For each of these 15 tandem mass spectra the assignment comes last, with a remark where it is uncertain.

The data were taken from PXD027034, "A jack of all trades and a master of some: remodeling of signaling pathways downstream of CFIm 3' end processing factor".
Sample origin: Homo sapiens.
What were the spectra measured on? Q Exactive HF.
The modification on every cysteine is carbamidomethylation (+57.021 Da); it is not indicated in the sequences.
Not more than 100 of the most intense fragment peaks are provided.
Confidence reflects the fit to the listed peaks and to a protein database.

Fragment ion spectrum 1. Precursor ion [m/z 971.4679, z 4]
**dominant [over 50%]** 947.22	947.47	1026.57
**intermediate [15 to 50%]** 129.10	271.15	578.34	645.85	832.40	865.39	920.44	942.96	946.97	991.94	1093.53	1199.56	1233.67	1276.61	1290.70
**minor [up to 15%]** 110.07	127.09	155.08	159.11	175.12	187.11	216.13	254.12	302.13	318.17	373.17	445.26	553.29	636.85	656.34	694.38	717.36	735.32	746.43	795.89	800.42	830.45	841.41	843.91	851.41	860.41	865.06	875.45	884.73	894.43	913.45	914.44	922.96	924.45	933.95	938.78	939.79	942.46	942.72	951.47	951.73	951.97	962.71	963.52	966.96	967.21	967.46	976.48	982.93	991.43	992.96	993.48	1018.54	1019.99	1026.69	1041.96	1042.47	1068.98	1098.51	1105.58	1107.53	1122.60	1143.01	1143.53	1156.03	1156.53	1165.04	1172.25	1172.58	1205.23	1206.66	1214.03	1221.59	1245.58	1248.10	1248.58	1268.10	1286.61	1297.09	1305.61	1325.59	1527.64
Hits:
1. NRPPLPAGTNSKGPPDFSSDEEREPT[+79.9663]PVLGSGAAAAGR (95%)
Elemental formula: C161H257N50O60P
Error: +2.3 ppm
Residues whose order the peaks leave open: P3-L5, P6-A7, G8-N10, P15-D16, S18-D20, E21-E24, P25-T26, P27-V28, G30-G37
Annotation:
947.22  precursor-H3PO4++++ isotope
947.47  precursor-H3PO4++++ 2nd isotope
1026.57  y(12)
946.97  precursor-H3PO4++++
578.34  b(5)
942.96  y(37)++++
1276.61  y(26)-H3PO4++
865.39  y(25)+++ isotope
271.15  b(2)
1233.67  b(12)
645.85  b(13)++
1290.70  b(13)
1199.56  y(24)-H3PO4++
1093.53  y(22)-H3PO4++
254.12  b(2)-NH3
717.36  y(9)
967.21  precursor-NH3++++
800.42  b(16)++
1105.58  b(11)
1248.10  y(25)-H3PO4++
967.46  precursor-NH3++++ isotope
636.85  b(13)-H2O++
860.41  b(24)+++
175.12  y(1)
951.97  b(19)-H2O++
1325.59  y(26)++
1018.54  b(10)
865.06  y(25)+++
830.45  y(10)
155.08  internal GP
976.48  y(20)-H3PO4++
127.09  internal GP-CO
1019.99  y(21)-H3PO4++
875.45  y(18)-H3PO4++
851.41  y(17)-NH3++
694.38  b(14)++
1206.66  y(14)-H3PO4
553.29  b(11)++
966.96  precursor-H2O++++
1068.98  y(21)++
924.45  y(18)++
1297.09  y(25)++
746.43  b(7)
1286.61  y(14)-H2O
216.13  internal SK

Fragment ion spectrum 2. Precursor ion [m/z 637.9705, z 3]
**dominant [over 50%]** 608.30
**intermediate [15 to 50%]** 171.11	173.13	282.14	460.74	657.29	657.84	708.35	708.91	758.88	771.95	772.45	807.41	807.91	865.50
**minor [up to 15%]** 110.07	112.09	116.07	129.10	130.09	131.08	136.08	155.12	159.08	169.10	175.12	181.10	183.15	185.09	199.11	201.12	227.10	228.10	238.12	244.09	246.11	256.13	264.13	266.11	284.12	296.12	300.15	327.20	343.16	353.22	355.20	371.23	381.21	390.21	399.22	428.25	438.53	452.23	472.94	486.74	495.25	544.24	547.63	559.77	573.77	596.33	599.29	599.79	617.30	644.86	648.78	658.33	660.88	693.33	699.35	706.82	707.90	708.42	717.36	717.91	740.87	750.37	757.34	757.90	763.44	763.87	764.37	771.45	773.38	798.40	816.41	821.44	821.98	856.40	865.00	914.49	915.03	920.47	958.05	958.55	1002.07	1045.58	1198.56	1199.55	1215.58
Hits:
1. SLPTTVPES[+79.9663]PNYRNTR (99%)
Elemental formula: C78H127N24O30P
Error: +0.5 ppm
Residues whose order the peaks leave open: S1-L2, P3-T4, P7-E8, P10-R13, N14-T15
Annotation:
608.30  y(10)-H3PO4++
173.13  a(2)
708.35  y(12)-H3PO4++
460.74  y(7)++
758.88  y(13)-H3PO4++
657.29  y(10)++
282.14  internal PTT-H2O
171.11  internal PT-CO
300.15  internal PTT
199.11  internal PT
495.25  y(8)-H3PO4++
201.12  b(2)
381.21  b(4)-H2O
181.10  internal PT-H2O
371.23  a(4)
559.77  y(9)-H3PO4++
175.12  y(1)
920.47  y(7)
399.22  b(4)
706.82  y(11)++
1215.58  y(10)-H3PO4
136.08  imm. Y
648.78  y(10)-NH3++
757.34  y(12)++
227.10  internal PE
390.21  y(3)
112.09  imm. R-NH3
452.23  y(7)-NH3++
544.24  y(8)++
856.40  y(14)++

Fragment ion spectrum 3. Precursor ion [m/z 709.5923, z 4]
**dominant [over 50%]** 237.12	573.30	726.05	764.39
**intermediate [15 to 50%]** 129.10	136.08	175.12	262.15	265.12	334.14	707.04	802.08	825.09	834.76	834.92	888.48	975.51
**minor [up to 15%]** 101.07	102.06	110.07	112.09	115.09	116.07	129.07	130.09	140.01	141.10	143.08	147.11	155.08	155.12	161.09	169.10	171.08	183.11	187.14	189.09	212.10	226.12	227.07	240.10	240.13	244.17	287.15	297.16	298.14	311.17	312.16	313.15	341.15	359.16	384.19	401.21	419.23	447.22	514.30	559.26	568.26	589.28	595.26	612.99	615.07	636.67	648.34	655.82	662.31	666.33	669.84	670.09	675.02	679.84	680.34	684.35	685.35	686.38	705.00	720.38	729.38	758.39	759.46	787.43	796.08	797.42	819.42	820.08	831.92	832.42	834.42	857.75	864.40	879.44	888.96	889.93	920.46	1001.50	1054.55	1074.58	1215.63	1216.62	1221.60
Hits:
1. TYS[+79.9663]IDGPNASRPQSARPSINEIPER (80%)
2. TYSIDGPNAS[+79.9663]RPQSARPSINEIPER (15%)
These differ only in where the modification sits.
Annotation, taking the likeliest candidate:
726.05  y(20)+++
764.39  y(21)+++
237.12  a(2)
707.04  y(19)+++
136.08  imm. Y
802.08  y(22)+++
175.12  y(1)
334.14  b(3)-H3PO4
265.12  b(2)
797.42  y(14)++
514.30  y(4)
384.19  y(3)-NH3
101.07  imm. Q
102.06  imm. E
1054.55  y(9)
636.67  y(17)+++
612.99  y(16)+++
857.75  y(23)+++
401.21  y(3)
112.09  imm. R-NH3
313.15  internal PQS
447.22  b(4)-H3PO4

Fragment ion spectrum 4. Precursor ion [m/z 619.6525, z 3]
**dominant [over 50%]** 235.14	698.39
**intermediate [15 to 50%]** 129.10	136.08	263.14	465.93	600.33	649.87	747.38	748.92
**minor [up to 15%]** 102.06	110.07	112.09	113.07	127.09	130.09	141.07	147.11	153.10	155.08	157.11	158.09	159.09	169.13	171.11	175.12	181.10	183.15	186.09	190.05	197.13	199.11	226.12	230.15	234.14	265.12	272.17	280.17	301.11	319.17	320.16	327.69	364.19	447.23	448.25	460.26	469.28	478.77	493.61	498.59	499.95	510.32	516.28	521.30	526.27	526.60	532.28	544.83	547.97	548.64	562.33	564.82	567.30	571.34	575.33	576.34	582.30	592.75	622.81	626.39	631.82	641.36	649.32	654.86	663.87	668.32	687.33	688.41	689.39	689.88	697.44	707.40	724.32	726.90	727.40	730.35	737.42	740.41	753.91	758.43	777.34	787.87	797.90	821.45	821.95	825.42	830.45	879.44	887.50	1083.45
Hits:
1. VYTPVASRQS[+79.9663]LKQGSR (85%)
2. VYTPVAS[+79.9663]RQSLKQGSR (10%)
These differ only in where the modification sits.
Elemental formula: C76H130N25O27P
Error: +2.7 ppm
Residues whose order the peaks leave open: P4-V5, A6-S10, G14-S15
Annotation, taking the likeliest candidate:
698.39  y(13)-H3PO4++
235.14  a(2)
748.92  y(14)-H3PO4++
136.08  imm. Y
263.14  b(2)
600.33  y(11)-H3PO4++
747.38  y(13)++
649.87  y(12)-H3PO4++
649.32  y(11)++
175.12  y(1)
169.13  internal PV-CO
498.59  y(13)+++
364.19  b(3)
158.09  y(1)-NH3
830.45  y(15)-H3PO4++
265.12  internal YT
797.90  y(14)++
112.09  imm. R-NH3
447.23  y(4)
186.09  internal QG
319.17  y(3)
197.13  internal PV
532.28  y(14)+++
171.11  internal VA
199.11  internal TP
564.82  y(10)-H3PO4++
575.33  y(5)
521.30  y(9)-H3PO4++
181.10  internal TP-H2O
688.41  y(6)
879.44  y(15)++
157.11  y(1)-H2O

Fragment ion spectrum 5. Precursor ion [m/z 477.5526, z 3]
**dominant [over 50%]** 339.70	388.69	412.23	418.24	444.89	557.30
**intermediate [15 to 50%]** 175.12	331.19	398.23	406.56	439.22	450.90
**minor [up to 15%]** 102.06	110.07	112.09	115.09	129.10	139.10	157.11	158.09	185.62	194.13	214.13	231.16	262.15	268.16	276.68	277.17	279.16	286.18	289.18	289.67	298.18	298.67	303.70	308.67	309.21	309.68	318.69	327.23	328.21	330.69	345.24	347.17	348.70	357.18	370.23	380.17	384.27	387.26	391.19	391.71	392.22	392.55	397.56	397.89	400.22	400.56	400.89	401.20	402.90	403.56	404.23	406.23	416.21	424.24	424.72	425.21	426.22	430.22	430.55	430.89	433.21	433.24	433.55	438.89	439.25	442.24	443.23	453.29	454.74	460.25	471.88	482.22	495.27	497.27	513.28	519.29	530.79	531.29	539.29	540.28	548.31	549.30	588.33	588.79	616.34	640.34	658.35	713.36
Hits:
1. RGRS[+79.9663]RT[+79.9663]PPTSR (99%)
Elemental formula: C50H93N23O22P2
Error: +1.3 ppm
Residues whose order the peaks leave open: R1-G2, S4-R5, P8-T9
Annotation:
557.30  y(5)
444.89  precursor-H3PO4+++
388.69  b(6)-H3PO4++
175.12  y(1)
112.09  imm. R-NH3
460.25  y(4)
279.16  y(5)++
539.29  y(5)-H2O
370.23  b(3)
640.34  y(6)-H3PO4
540.28  y(5)-NH3
298.18  b(5)-H3PO4++
157.11  y(1)-H2O
158.09  y(1)-NH3
262.15  y(2)
442.24  y(4)-H2O
439.25  b(4)-H3PO4
214.13  b(2)
185.62  b(3)++
443.23  y(4)-NH3
482.22  y(8)-H3PO4++
471.88  precursor-NH3+++
347.17  b(5)++
588.79  y(10)-H3PO4++

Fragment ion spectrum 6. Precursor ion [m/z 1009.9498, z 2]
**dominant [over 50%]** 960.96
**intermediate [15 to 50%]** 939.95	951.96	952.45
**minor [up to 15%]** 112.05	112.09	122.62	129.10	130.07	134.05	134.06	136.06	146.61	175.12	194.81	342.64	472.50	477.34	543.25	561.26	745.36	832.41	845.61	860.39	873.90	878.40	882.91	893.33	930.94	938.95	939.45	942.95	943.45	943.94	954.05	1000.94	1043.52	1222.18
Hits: no confident match

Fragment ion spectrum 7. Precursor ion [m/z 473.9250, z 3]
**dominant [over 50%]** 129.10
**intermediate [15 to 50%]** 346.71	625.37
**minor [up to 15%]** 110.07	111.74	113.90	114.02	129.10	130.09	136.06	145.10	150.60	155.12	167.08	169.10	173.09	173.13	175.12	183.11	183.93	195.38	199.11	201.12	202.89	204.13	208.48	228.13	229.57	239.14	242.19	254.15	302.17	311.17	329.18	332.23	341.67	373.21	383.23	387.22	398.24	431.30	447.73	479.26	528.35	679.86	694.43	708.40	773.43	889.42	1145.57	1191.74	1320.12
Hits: no confident match

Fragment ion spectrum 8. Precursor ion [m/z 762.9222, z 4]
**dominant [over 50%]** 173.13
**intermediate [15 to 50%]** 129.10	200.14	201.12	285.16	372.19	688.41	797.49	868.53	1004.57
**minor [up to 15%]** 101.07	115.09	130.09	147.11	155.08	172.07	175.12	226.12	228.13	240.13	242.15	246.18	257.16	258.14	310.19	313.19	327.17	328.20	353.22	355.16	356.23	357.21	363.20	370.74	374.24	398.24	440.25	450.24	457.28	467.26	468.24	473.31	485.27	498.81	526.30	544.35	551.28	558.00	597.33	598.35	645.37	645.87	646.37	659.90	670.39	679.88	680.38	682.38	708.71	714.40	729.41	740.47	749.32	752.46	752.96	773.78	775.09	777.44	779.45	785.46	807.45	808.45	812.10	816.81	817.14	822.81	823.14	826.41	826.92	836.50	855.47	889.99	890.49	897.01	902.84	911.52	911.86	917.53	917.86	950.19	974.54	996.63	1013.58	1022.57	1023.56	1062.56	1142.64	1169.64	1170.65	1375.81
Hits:
1. SLGNILQAKPTSS[+79.9663]PAKGPPQKAGPVAVQVK (65%)
2. SLGNILQAKPTS[+79.9663]SPAKGPPQKAGPVAVQVK (15%)
3. SLGNILQAKPT[+79.9663]SSPAKGPPQKAGPVAVQVK (15%)
These differ only in where the modification sits.
Annotation, taking the likeliest candidate:
173.13  a(2)
129.10  y(1)-H2O
201.12  b(2)
797.49  y(8)
285.16  internal LGN
372.19  b(4)
688.41  y(14)++
200.14  internal AK
868.53  y(9)
836.50  y(17)++
779.45  b(8)-H2O
485.27  b(5)
659.90  y(13)++
1013.58  y(21)-H3PO4++
242.15  internal LQ
226.12  internal PQ
1062.56  y(21)++
172.07  internal GN
246.18  y(2)
855.47  y(25)+++
740.47  y(7)
457.28  a(5)
468.24  b(5)-NH3
147.11  y(1)
355.16  b(4)-NH3
708.71  y(21)+++
313.19  internal LQA
950.19  y(28)+++
398.24  internal LGNI
544.35  y(5)
258.14  b(3)
101.07  imm. Q
228.13  internal NI
374.24  y(3)
752.96  y(15)++ isotope
752.46  y(15)++
130.09  y(1)-NH3
328.20  internal QAK
1375.81  y(14)
473.31  y(4)
240.13  b(3)-H2O
155.08  internal GP
257.16  internal QK
356.23  y(3)-H2O
498.81  y(10)++
370.74  y(7)++
558.00  y(17)+++
357.21  y(3)-NH3
597.33  b(12)-NH3++
467.26  b(5)-H2O
775.09  y(23)+++

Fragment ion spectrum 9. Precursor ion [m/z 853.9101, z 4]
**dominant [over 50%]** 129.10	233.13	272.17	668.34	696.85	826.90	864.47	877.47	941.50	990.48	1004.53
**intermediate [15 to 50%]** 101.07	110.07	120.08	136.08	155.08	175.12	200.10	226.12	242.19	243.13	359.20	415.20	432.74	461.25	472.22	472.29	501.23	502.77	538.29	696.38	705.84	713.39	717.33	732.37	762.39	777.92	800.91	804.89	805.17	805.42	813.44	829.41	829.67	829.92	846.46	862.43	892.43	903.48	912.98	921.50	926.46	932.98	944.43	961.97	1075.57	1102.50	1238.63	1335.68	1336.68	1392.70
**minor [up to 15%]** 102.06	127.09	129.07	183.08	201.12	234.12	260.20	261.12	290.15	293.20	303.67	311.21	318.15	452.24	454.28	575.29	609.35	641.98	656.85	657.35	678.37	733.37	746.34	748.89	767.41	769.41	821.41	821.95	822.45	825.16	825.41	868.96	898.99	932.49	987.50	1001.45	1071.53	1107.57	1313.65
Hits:
1. KLS[+79.9663]LQERPAGSYLEAQAGPYAT[+79.9663]GPASHISPR (70%)
2. KLSLQERPAGS[+79.9663]YLEAQAGPYAT[+79.9663]GPASHISPR (25%)
These differ only in where the modification sits.
Annotation, taking the likeliest candidate:
272.17  y(2)
1004.53  y(10)-H3PO4
941.50  b(18)-H3PO4++
864.47  y(8)
826.90  b(14)++
233.13  internal PY-CO
877.47  b(16)-H3PO4++
990.48  b(18)++
359.20  y(3)
777.92  b(14)-H3PO4++
921.50  y(9)
813.44  b(15)-H3PO4++
1075.57  y(11)-H3PO4
538.29  y(11)-H3PO4++
926.46  b(16)++
912.98  b(17)-H3PO4++
136.08  imm. Y
732.37  y(15)-H3PO4++
903.48  y(9)-H2O
862.43  b(15)++
829.67  precursor-H3PO4++++ isotope
846.46  y(8)-H2O
155.08  internal GP
829.92  precursor-H3PO4++++ 2nd isotope
461.25  y(9)++
713.39  b(13)-H3PO4++
829.41  precursor-H3PO4++++
242.19  b(2)
472.29  y(4)
175.12  y(1)
200.10  internal AQ
226.12  internal PAG
502.77  y(10)-H3PO4++
762.39  b(13)++
696.38  y(6)
110.07  imm. H
705.84  b(12)++
1102.50  y(10)
961.97  b(17)++
101.07  imm. Q
1238.63  y(12)-H3PO4
717.33  y(13)++
432.74  y(8)++
243.13  internal LE
1336.68  y(13)-H3PO4 isotope
1335.68  y(13)-H3PO4
575.29  b(15)+++
609.35  y(5)
657.35  b(12)-H3PO4++ isotope
656.85  b(12)-H3PO4++
767.41  y(7)
261.12  internal PY
454.28  y(4)-H2O
102.06  imm. E
311.21  b(3)-H3PO4
201.12  internal IS
452.24  y(9)-H2O++
678.37  y(6)-H2O
127.09  internal GP-CO
318.15  internal GPY
129.07  internal AG

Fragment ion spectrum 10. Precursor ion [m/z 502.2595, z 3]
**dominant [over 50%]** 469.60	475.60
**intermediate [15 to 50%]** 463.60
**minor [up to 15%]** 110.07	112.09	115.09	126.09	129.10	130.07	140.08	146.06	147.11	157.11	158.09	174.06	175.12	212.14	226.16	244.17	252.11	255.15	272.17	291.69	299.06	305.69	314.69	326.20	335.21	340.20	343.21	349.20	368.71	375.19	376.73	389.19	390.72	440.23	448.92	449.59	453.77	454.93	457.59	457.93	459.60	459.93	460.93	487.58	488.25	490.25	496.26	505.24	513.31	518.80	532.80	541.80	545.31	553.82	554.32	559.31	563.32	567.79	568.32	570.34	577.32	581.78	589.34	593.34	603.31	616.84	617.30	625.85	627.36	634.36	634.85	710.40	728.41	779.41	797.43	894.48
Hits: no peptide assigned

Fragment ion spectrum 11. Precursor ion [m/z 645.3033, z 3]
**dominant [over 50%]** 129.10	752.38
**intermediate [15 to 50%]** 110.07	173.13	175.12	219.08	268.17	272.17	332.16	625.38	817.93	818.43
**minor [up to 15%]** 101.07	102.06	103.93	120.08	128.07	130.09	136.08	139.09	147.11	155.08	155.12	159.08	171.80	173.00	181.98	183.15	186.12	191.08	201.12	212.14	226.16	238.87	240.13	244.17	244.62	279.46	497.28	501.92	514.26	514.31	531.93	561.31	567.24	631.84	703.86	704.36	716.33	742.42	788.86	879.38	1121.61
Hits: no reliable match

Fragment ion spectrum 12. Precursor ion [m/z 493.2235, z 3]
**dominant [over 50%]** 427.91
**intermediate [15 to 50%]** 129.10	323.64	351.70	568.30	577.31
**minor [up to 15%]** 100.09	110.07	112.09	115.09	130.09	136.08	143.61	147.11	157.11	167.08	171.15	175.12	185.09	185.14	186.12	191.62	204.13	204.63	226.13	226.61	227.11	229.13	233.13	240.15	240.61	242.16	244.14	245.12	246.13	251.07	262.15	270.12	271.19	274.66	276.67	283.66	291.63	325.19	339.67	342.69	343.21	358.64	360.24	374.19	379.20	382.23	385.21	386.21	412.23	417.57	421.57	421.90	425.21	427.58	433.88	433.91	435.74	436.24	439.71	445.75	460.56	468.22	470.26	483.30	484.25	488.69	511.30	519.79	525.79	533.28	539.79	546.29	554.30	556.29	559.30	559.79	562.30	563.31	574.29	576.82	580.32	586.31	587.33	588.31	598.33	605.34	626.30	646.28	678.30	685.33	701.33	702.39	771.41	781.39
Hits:
1. SRVS[+79.9663]VS[+79.9663]PGRTSGK (98%)
Elemental formula: C53H98N20O25P2
Error: -0.0 ppm
Residues whose order the peaks leave open: S1-R2, S4-S6, G8-S11
Annotation:
129.10  y(1)-H2O
351.70  y(7)++
412.23  b(4)-H3PO4
460.56  precursor-H3PO4+++
130.09  y(1)-NH3
147.11  y(1)
605.34  y(6)
227.11  b(2)-NH3
112.09  imm. R-NH3
244.14  b(2)
702.39  y(7)
678.30  b(6)-H3PO4
386.21  y(8)-H3PO4++
588.31  y(6)-NH3
587.33  y(6)-H2O
204.13  y(2)
435.74  y(9)-H3PO4++
186.12  y(2)-H2O
511.30  b(5)-H3PO4
556.29  internal PGRTSG
342.69  y(7)-H2O++
343.21  b(3)
771.41  y(8)-H3PO4
226.13  b(2)-H2O

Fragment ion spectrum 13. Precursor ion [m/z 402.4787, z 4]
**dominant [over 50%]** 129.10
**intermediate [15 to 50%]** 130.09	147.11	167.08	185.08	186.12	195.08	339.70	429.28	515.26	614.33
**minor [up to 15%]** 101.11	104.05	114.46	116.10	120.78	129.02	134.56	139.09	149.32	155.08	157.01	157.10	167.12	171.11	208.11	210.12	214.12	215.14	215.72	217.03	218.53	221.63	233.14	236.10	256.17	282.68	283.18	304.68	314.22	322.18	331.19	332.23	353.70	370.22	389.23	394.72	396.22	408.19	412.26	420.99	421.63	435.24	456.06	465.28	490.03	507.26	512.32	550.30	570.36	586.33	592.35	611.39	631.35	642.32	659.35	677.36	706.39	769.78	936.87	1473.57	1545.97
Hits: no confident match

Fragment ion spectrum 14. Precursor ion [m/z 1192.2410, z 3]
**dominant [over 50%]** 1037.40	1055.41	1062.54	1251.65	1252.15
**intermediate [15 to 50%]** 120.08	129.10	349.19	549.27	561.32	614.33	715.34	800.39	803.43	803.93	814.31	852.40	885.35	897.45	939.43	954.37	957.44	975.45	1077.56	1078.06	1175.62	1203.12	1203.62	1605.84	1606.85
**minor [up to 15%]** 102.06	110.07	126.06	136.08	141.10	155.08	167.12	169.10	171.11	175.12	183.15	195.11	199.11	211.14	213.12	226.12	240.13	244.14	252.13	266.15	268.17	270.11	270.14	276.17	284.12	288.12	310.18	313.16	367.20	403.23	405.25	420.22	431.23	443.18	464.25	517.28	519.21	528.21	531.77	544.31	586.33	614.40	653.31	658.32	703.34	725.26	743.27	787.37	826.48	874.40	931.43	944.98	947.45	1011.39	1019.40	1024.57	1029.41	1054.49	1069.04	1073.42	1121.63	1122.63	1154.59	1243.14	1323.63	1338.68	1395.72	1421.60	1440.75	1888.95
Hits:
1. RSS[+79.9663]SSSAAASTPPPGPPAPADPLGYLPLHGGYQYK (35%)
2. RSSSS[+79.9663]SAAASTPPPGPPAPADPLGYLPLHGGYQYK (20%)
3. RSSS[+79.9663]SSAAASTPPPGPPAPADPLGYLPLHGGYQYK (20%)
4. RS[+79.9663]SSSSAAASTPPPGPPAPADPLGYLPLHGGYQYK (10%)
These differ only in where the modification sits.
Annotation, taking the likeliest candidate:
1252.15  y(24)++ isotope
1062.54  y(9)
1055.41  b(11)-H2O
1251.65  y(24)++
1078.06  y(20)++ isotope
1203.62  y(23)++ isotope
1606.85  y(14) isotope
975.45  b(11)-H3PO4
715.34  y(6)
1605.84  y(14)
549.27  internal PPAPAD
803.93  y(14)++ isotope
349.19  internal PPPG
1077.56  y(20)++
885.35  b(9)
1203.12  y(23)++
814.31  b(8)
803.43  y(14)++
129.10  y(1)-H2O
852.40  y(7)
954.37  b(10)-H2O
1175.62  y(10)
1323.63  b(15)-H3PO4
1154.59  y(22)++
195.11  internal PP
443.18  b(9)++
517.28  internal PPGPPA
1395.72  y(12)
244.14  b(2)
944.98  y(17)++
420.22  y(3)-H2O
266.15  internal PPA
110.07  imm. H
787.37  b(9)-H3PO4
284.12  internal PAD
136.08  imm. Y
252.13  internal PPG
183.15  internal PL-CO
1421.60  b(15)
658.32  y(5)
169.10  internal PA
310.18  y(2)
743.27  b(7)
725.26  b(7)-H2O
544.31  internal PLGYL
528.21  b(11)-H2O++
155.08  internal PG
313.16  b(3)-H3PO4
167.12  internal PP-CO
1888.95  y(17)
431.23  internal PLGY
240.13  internal APA
531.77  y(9)++
268.17  internal PLG
1243.14  y(24)-NH3++
874.40  b(10)-H3PO4
211.14  internal PL
171.11  internal LG
1069.04  y(20)-NH3++
141.10  internal PA-CO
1338.68  y(11)
199.11  internal TP

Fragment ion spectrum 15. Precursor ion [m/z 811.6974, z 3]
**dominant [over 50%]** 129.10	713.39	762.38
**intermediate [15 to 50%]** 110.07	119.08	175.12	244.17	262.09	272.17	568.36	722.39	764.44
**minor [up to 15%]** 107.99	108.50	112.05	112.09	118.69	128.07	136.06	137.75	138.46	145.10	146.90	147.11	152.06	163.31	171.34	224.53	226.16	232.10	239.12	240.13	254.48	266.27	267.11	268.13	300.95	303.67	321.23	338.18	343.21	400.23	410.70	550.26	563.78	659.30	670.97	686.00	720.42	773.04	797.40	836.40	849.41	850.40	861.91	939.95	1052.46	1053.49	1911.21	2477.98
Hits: no reliable match